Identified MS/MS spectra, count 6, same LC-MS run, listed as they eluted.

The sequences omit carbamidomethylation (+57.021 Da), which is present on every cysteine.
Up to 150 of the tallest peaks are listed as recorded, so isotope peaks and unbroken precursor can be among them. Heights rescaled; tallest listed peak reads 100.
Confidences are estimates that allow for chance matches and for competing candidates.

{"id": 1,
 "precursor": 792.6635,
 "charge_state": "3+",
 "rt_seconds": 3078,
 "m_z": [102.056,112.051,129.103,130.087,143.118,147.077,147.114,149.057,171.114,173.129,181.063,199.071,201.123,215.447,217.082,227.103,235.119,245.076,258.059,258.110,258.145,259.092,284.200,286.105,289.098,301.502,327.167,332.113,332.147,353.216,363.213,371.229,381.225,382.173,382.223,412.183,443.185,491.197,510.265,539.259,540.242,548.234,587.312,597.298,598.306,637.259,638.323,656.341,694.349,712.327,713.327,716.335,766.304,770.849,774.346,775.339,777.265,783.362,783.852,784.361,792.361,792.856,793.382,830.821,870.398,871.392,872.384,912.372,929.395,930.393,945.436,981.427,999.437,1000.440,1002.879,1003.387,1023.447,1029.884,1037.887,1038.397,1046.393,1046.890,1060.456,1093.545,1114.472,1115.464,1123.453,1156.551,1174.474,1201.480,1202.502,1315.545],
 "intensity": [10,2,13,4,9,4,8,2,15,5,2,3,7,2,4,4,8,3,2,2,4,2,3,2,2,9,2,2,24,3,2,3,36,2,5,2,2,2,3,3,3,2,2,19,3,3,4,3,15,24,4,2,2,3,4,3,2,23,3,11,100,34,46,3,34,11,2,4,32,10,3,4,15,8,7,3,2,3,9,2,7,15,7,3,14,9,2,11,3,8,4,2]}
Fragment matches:
102.056  imm(E)
129.103  y(1)-H2O
130.087  y(1)-NH3
143.118  a(2)
147.114  y(1)
171.114  b(2)
173.129  internal-IS-CO
199.071  internal-SE-H2O
201.123  internal-IS
217.082  internal-SE
227.103  internal-EP
235.119  internal-PH
245.076  internal-DE
258.145  internal-GIS
259.092  internal-EE
284.200  b(3)
353.216  b(4)-H2O
363.213  y(3)-H2O
371.229  b(4)
381.225  y(3)
510.265  y(4)
587.312  b(6)
597.298  y(5)
598.306  y(5) M+1
712.327  y(6)
713.327  y(6) M+1
716.335  b(7)
783.362  y(7)
784.361  y(7) M+1
870.398  y(8)
945.436  b(9)
981.427  y(9)-H2O
999.437  y(9)
1000.440  y(9) M+1
1002.879  y(18)²⁺
1003.387  y(18)²⁺ M+1
1037.887  y(19)-NH3²⁺
1038.397  y(19)-NH3²⁺ M+1
1046.393  y(19)²⁺
1046.890  y(19)²⁺ M+1
1060.456  b(10)
1114.472  y(10)
1174.474  b(11)
1201.480  y(11)
1315.545  y(12)
First choice: IGISSEENDDNSDESADSEPHK via the M+1 peak [very high, 99%]
Intensity explained: 49%

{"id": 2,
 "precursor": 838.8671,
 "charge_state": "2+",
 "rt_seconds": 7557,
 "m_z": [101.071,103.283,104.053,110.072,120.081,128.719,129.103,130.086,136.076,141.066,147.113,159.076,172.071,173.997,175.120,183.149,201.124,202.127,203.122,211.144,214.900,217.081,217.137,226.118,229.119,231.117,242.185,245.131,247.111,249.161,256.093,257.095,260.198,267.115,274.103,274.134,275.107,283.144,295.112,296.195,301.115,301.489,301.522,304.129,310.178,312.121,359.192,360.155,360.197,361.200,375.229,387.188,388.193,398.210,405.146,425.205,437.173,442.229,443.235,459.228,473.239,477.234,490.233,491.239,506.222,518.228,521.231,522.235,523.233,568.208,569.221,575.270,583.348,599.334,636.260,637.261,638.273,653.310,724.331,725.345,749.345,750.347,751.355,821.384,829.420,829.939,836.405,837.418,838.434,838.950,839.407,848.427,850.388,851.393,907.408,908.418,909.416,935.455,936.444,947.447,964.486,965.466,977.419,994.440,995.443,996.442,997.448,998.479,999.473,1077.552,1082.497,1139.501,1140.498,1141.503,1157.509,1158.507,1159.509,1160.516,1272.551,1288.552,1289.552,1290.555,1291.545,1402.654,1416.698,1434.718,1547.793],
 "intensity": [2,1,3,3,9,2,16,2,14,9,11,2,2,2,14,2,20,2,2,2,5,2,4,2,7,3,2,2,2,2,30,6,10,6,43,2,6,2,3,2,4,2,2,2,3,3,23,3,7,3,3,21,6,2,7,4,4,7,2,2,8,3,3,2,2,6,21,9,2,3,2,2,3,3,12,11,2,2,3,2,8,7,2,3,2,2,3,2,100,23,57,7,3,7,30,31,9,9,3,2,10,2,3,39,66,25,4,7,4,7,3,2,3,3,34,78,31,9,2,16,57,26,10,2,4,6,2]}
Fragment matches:
104.053  imm(M)
136.076  imm(Y)
141.066  b(2)-H2O
159.076  b(2)
175.120  y(1)
256.093  b(3)-H2O
257.095  b(3)-H2O M+1
274.103  b(3)
275.107  b(3) M+1
359.192  a(4)
360.197  a(4) M+1
361.200  a(4) M+2
387.188  b(4)
388.193  b(4) M+1
490.233  a(5)
491.239  a(5) M+1
518.228  b(5)
521.231  y(3)
522.235  y(3) M+1
523.233  y(3) M+2
636.260  y(4)
637.261  y(4) M+1
749.345  y(5)
750.347  y(5) M+1
751.355  y(5) M+2
850.388  y(6)
851.393  y(6) M+1
907.408  y(7)
908.418  y(7) M+1
909.416  y(7) M+2
977.419  y(8)-NH3
994.440  y(8)
995.443  y(8) M+1
996.442  y(8) M+2
997.448  y(8) M+3
1139.501  y(9)-H2O
1140.498  y(9)-H2O M+1
1141.503  y(9)-H2O M+2
1157.509  y(9)
1158.507  y(9) M+1
1159.509  y(9) M+2
1160.516  y(9) M+3
1288.552  y(10)
1289.552  y(10) M+1
1290.555  y(10) M+2
First choice: GTDIMYSGTIDCWR via the M+2 peak [very high, 99%]
Intensity explained: 61%
Protein match: ADP/ATP translocase (SLC25A5, A0A8V0YK37)
Position in protein: 310-323

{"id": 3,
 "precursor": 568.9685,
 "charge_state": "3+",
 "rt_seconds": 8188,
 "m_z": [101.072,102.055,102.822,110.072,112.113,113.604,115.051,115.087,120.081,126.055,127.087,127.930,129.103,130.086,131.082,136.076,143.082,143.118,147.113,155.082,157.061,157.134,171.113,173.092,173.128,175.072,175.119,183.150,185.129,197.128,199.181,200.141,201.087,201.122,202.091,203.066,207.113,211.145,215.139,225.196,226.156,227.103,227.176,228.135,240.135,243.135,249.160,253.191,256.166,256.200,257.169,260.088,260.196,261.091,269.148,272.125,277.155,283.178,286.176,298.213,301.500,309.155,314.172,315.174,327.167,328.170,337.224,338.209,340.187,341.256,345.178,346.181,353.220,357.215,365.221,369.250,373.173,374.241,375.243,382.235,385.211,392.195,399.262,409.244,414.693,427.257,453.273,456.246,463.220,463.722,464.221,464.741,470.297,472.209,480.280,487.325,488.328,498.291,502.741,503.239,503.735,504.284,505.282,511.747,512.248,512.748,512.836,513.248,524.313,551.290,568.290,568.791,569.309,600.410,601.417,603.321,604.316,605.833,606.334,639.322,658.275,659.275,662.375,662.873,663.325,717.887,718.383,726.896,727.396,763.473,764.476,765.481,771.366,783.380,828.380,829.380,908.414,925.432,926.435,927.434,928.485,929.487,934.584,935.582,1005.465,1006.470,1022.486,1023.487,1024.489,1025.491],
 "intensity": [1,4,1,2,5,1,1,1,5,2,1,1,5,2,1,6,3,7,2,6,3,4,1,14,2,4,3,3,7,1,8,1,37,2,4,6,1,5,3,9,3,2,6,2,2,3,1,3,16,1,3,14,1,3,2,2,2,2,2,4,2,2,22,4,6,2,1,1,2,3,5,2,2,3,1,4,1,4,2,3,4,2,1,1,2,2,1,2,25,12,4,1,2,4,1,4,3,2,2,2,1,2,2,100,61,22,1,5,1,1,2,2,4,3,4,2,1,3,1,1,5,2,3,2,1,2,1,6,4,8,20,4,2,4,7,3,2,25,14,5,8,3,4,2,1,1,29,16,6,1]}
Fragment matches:
102.055  imm(E)
110.072  imm(H)
115.087  internal-AA-CO
127.087  internal-PG-CO
143.082  internal-AA
143.118  internal-GL-CO
155.082  internal-PG
157.134  internal-LA-CO
171.113  internal-GL
173.092  a(2)
175.119  y(1)
183.150  internal-LP-CO
185.129  internal-LA
199.181  internal-LL-CO
201.087  b(2)
202.091  b(2) M+1
211.145  internal-LP
215.139  internal-EL-CO
227.176  internal-LL
228.135  internal-GLG
243.135  internal-EL
256.166  internal-LAA
257.169  internal-LAA M+1
286.176  a(3)
298.213  internal-LLA
314.172  b(3)
315.174  b(3) M+1
353.220  internal-AALP
365.221  internal-LPPG
369.250  internal-LLAA
399.262  a(4)
409.244  b(4)-H2O
414.693  y(7)²⁺
427.257  b(4)
463.220  y(8)²⁺
463.722  y(8)²⁺ M+1
464.221  y(8)²⁺ M+2
470.297  a(5)
472.209  y(3)
480.280  b(5)-H2O
498.291  b(5)
502.741  y(9)-H2O²⁺
503.239  y(9)-H2O²⁺ M+1
511.747  y(9)²⁺
512.248  y(9)²⁺ M+1
512.748  y(9)²⁺ M+2
513.248  y(9)²⁺ M+3
639.322  y(12)²⁺
658.275  y(5)
659.275  y(5) M+1
828.380  y(7)
829.380  y(7) M+1
908.414  y(8)-NH3
925.432  y(8)
926.435  y(8) M+1
927.434  y(8) M+2
1005.465  y(9)-NH3
1006.470  y(9)-NH3 M+1
1022.486  y(9)
1023.487  y(9) M+1
1024.489  y(9) M+2
1025.491  y(9) M+3
First choice: AELLAALPPGLGEHCR via the M+1 peak [very high, 99%]
Intensity explained: 68%
Protein match: UDP-N-acetylglucosamine pyrophosphorylase 1 like 1 (UAP1L1, A0A8V1AFW1)
Position in protein: 32-47

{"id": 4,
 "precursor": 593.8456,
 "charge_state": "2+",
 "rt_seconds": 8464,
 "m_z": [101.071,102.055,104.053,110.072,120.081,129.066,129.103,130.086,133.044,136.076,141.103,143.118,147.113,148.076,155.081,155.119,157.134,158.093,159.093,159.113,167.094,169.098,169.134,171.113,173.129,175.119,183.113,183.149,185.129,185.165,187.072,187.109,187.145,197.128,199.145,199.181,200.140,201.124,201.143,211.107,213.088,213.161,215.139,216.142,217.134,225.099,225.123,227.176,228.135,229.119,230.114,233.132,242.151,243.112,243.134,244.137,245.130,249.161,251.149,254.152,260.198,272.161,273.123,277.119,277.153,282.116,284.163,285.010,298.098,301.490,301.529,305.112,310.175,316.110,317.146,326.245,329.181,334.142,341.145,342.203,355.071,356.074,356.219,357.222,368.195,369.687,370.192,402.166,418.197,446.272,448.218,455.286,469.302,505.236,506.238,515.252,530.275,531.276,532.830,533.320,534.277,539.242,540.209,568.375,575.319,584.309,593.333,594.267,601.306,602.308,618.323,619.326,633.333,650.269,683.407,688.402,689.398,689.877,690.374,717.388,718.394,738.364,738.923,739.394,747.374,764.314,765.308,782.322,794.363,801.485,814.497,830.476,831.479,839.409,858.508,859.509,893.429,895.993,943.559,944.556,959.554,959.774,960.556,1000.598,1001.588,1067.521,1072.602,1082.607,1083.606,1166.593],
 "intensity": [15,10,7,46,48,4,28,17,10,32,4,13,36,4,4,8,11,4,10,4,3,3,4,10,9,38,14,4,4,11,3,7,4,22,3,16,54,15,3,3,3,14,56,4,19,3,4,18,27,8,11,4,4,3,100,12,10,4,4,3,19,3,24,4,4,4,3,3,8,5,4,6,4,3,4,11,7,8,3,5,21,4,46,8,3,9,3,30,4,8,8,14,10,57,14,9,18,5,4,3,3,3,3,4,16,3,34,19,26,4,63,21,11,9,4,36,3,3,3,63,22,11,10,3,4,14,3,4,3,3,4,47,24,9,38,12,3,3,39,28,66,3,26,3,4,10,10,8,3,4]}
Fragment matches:
102.055  imm(E)
158.093  y(1)-NH3
175.119  y(1)
215.139  a(2)
216.142  a(2) M+1
225.123  b(2)-H2O
243.134  b(2)
244.137  b(2) M+1
254.152  internal-LGT-H2O
272.161  internal-LGT
273.123  y(2)-NH3
326.245  internal-ILV
329.181  internal-LGTG
356.219  b(3)
357.222  b(3) M+1
448.218  y(4)
455.286  internal-EILV
469.302  b(4)
505.236  y(5)
506.238  y(5) M+1
568.375  b(5)
618.323  y(6)
619.326  y(6) M+1
717.388  y(7)
718.394  y(7) M+1
830.476  y(8)
831.479  y(8) M+1
943.559  y(9)
944.556  y(9) M+1
1072.602  y(10)
First choice: IEILVLGTGDR via the M+1 peak [very high, 99%]
Intensity explained: 37%
Protein match: NADH dehydrogenase [ubiquinone] 1 alpha subcomplex assembly factor 3 (NDUFAF3, A0A8V0Z892)
Position in protein: 94-104

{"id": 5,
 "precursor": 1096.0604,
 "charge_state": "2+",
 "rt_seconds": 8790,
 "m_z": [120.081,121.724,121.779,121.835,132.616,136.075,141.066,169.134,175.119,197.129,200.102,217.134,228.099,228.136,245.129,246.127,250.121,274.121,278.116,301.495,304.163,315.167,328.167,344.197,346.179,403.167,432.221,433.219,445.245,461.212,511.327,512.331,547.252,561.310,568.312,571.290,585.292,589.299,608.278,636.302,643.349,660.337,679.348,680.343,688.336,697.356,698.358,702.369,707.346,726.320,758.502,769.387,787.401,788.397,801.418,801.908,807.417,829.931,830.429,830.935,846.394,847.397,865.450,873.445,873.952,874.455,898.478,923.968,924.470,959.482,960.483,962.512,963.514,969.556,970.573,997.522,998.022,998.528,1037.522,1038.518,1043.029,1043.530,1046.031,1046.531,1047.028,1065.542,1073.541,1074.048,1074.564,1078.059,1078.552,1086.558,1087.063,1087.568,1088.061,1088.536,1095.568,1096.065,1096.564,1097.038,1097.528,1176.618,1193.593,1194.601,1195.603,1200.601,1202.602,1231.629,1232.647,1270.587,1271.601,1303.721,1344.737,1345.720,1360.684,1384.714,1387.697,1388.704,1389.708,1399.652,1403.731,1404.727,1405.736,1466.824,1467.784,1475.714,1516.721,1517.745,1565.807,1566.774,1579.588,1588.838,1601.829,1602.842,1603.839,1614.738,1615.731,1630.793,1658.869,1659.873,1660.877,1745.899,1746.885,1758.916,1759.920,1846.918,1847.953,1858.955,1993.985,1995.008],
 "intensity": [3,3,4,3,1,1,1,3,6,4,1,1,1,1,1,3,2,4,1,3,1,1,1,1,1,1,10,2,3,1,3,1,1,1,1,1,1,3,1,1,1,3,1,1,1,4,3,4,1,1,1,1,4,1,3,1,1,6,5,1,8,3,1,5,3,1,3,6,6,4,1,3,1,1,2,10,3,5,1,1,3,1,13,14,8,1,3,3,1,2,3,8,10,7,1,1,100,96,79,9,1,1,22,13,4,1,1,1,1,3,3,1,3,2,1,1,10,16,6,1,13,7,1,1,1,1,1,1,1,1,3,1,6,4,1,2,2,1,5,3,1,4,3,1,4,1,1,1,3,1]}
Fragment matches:
120.081  imm(F)
169.134  a(2)
175.119  y(1)
197.129  b(2)
217.134  internal-PF-CO
245.129  internal-PF
304.163  y(2)
328.167  internal-PFT-H2O
344.197  b(3)
346.179  internal-PFT
432.221  y(3)
445.245  b(4)
547.252  y(4)
571.290  b(6)-H2O
589.299  b(6)
660.337  y(5)
702.369  y(12)²⁺
769.387  b(8)-H2O
787.401  b(8)
788.397  b(8) M+1
801.418  y(14)²⁺
829.931  y(15)²⁺
830.429  y(15)²⁺ M+1
830.935  y(15)²⁺ M+2
846.394  y(7)
847.397  y(7) M+1
873.445  y(16)²⁺
873.952  y(16)²⁺ M+1
874.455  y(16)²⁺ M+2
923.968  y(17)²⁺
924.470  y(17)²⁺ M+1
959.482  y(8)
960.483  y(8) M+1
1037.522  y(19)-NH3²⁺
1046.031  y(19)²⁺
1046.531  y(19)²⁺ M+1
1047.028  y(19)²⁺ M+2
1086.558  parent-H2O²⁺
1087.063  parent-H2O²⁺ M+1
1087.568  parent-H2O²⁺ M+2
1088.061  parent-H2O²⁺ M+3
1095.568  parent²⁺
1096.065  parent²⁺ M+1
1096.564  parent²⁺ M+2
1193.593  y(10)
1194.601  y(10) M+1
1195.603  y(10) M+2
1344.737  b(13)
1403.731  y(12)
1404.727  y(12) M+1
1405.736  y(12) M+2
1601.829  y(14)
1602.842  y(14) M+1
1603.839  y(14) M+2
1745.899  y(16)
1758.916  b(17)
1759.920  b(17) M+1
1846.918  y(17)
1993.985  y(18)
First choice: VPFTSGPTPLPHLGELDQER via the M+1 peak [very high, 99%]
Intensity explained: 73%
Protein match: GRB10 interacting GYF protein 2 (GIGYF2, A0A8V0ZQ70)
Position in protein: 585-604

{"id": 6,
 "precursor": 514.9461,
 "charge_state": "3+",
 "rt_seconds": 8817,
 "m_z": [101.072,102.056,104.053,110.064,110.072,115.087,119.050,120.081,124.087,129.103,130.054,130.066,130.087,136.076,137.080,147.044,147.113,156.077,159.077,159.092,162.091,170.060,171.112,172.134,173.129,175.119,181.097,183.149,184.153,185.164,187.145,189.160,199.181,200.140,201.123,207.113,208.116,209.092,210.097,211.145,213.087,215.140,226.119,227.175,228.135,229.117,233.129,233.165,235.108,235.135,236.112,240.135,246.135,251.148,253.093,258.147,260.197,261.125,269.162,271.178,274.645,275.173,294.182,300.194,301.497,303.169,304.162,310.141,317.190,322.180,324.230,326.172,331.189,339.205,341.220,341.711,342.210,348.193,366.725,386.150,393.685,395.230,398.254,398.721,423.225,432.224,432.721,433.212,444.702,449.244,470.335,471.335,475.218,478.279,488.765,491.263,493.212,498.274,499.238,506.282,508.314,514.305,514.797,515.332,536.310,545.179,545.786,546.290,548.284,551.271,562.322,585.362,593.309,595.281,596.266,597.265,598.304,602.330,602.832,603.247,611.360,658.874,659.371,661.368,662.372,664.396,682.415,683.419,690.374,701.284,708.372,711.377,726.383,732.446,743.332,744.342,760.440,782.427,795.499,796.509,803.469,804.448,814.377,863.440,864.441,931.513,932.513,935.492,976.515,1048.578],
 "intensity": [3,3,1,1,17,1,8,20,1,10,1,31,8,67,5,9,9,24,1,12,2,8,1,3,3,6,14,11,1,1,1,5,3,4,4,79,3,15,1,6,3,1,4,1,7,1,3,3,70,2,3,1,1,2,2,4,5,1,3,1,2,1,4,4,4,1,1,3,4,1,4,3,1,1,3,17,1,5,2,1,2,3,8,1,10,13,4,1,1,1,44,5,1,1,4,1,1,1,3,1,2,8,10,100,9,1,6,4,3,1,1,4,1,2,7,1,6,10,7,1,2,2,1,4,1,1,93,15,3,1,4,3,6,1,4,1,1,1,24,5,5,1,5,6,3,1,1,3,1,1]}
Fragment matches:
101.072  imm(Q)
102.056  a(1)
110.072  imm(H)
156.077  y(1)
209.092  b(2)-H2O
210.097  b(2)-H2O M+1
269.162  y(2)
322.180  b(3)-H2O
432.224  y(7)²⁺
432.721  y(7)²⁺ M+1
488.765  y(8)²⁺
498.274  y(4)
545.786  y(9)²⁺
546.290  y(9)²⁺ M+1
602.330  y(10)²⁺
602.832  y(10)²⁺ M+1
611.360  y(5)
658.874  y(11)²⁺
659.371  y(11)²⁺ M+1
708.372  y(6)-H2O
726.383  y(6)
863.440  y(7)
864.441  y(7) M+1
976.515  y(8)
First choice: EPILNIHDLTQIH [high, 90%]
Intensity explained: 13%

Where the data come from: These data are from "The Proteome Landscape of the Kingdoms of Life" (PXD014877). Recorded for this sample: organism: Gallus gallus; fraction: high-pH fraction 7. Digestion: trypsin. MS2 spectra: HCD, acquired on Q Exactive.